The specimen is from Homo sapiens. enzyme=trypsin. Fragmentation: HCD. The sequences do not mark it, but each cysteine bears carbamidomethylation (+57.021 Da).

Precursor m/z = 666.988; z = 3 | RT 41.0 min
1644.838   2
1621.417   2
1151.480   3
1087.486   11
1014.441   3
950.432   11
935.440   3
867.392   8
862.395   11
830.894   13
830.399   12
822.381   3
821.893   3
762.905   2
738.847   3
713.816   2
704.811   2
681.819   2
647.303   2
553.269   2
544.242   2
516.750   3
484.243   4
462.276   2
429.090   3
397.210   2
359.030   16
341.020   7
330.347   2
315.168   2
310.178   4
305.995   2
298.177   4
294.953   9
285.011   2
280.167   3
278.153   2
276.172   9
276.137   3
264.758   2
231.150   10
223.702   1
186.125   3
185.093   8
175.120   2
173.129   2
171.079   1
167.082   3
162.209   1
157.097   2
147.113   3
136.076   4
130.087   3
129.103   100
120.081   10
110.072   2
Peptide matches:
1) FKPSLFQHM[Oxidation]GYYSSYK 99%
Molecular formula: C95H131N21O25S | Intensity explained: 66% | Species: Homo sapiens | Precursor neutral mass: 1997.942 Da
Peak identities: 110.072 (Imm-H), 120.081 (Imm-F), 129.103 (y1-H2O), 130.087 (y1-NH3), 136.076 (Imm-Y), 147.113 (y1), 276.172 (b2), 280.167 (PSL-H2O internal), 298.177 (PSL internal), 310.178 (y2), 397.210 (y3), 484.243 (y4), 647.303 (y5), 704.811 (y11-H2O^2), 713.816 (y11^2), 830.399 (y14-CH4SO^2), 830.894 (y14-CH4SO^2 iso1), 862.395 (y14^2), 867.392 (y7), 950.432 (y8-CH4SO), 1087.486 (y9-CH4SO), 1151.480 (y9)